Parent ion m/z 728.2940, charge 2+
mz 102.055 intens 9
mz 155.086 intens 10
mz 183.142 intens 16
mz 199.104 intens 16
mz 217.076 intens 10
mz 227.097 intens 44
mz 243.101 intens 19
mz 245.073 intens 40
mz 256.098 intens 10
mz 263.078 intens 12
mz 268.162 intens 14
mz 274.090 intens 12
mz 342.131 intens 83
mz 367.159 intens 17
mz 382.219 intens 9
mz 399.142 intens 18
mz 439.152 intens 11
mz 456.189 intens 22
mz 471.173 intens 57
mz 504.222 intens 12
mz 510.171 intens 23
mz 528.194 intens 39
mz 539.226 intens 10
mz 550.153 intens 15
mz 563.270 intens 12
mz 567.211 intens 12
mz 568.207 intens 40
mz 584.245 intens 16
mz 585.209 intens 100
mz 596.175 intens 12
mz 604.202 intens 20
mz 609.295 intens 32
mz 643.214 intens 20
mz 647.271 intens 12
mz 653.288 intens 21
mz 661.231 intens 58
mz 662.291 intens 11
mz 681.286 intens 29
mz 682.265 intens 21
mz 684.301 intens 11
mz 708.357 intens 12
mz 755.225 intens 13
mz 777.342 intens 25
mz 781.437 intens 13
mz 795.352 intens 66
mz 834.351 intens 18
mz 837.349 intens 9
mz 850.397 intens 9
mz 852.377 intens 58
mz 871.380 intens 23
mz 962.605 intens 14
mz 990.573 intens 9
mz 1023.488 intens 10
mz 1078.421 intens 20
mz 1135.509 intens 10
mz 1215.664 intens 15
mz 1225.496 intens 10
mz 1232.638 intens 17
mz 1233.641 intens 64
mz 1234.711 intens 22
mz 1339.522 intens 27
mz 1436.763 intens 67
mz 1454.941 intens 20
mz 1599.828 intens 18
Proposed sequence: NPEDEPLGPEDED - confident, 99%
Chemical formula: C59H86N14O29
Theoretical neutral mass: 1454.5685 Da
Intensity explained: 49%
Backbone bonds with an ion: 6 of 12
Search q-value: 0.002
Protein match: B-lymphocyte antigen CD19 (CD19, P15391)
Location: 441-453
Species: Homo sapiens
Precursor neutral mass: 1454.573 Da
Interpreted peaks:
| m/z | ion |
|---|---|
| 585.209 | b5 |
| 342.131 | internal PED |
| 795.352 | b7 |
| 661.231 | y6 |
| 852.377 | b8 |
| 471.173 | internal PEDE |
| 245.073 | y2-H2O |
| 568.207 | b5-NH3 |
| 609.295 | internal PLGPED |
| 777.342 | b7-H2O |
| 871.380 | y8 |
| 456.189 | b4 |
| 682.265 | b6 |
| 643.214 | y6-H2O |
| 604.202 | y5 |
| 834.351 | b8-H2O |
| 268.162 | internal PLG |
| 567.211 | b5-H2O |
| 263.078 | y2 |
| 439.152 | b4-NH3 |
| 102.055 | immonium E |

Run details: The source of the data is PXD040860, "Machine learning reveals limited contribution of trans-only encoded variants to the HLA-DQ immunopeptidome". The sample originates from Homo sapiens. Recorded for this sample: run type: fraction series; strain: IHW09031; material: HLA-homozygous B lymphoblastoid cells; medium: RPMI with 15% fetal bovine serum and sodium pyruvate; extract: HLA-DQ-bound peptides (SPVL3 antibody affinity eluate); fraction: RP-HPLC fraction 17. Data were acquired on peptides that had not been treated with a protease. Acquisition was done on TripleTOF 5600.